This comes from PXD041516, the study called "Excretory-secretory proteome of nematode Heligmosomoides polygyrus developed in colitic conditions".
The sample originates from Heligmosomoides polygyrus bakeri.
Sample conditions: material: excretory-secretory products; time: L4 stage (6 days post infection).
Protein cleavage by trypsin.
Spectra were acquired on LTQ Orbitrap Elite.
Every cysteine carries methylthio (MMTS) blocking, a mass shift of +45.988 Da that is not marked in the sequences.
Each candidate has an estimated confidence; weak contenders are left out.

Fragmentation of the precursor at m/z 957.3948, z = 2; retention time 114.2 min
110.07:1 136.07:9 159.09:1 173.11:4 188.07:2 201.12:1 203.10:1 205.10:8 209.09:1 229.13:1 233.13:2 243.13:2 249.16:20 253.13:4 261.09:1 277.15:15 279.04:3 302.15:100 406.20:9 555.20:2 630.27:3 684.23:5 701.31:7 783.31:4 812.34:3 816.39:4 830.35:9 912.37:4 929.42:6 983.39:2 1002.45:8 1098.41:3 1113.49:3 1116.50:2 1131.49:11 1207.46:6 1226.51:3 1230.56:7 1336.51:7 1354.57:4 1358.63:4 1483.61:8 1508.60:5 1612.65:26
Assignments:
- 205.10: y1 +W
- 302.15: y2 +P
- 816.39: y6
- 1002.45: y8 +AD
- 1131.49: y9 +E
- 1230.56: y10 +V
- 1508.60: y12 +CE
- 277.15: b2 +YL
- 406.20: b3 +E
- 555.20: b4 +C
- 684.23: b5 +E
- 783.31: b6 +V
- 983.39: b8 +EA
- 1098.41: b9 +D
- 1226.51: b10 +K
- 1354.57: b11 +Q
- 1483.61: b12 +E
- 1612.65: b13 +E
- 1113.49: y9-H2O
- 249.16: a2
- 243.13: int(LE)
- 136.07: Y immonium
- 159.09: W immonium
Matches:
#1 YLECEVEADKQEEPW: very likely
Intensity explained: 78%
Backbone bonds with an ion: 13 of 14
Termini: one end was not made by the enzyme
Residues the ladder does not order: Y1-L2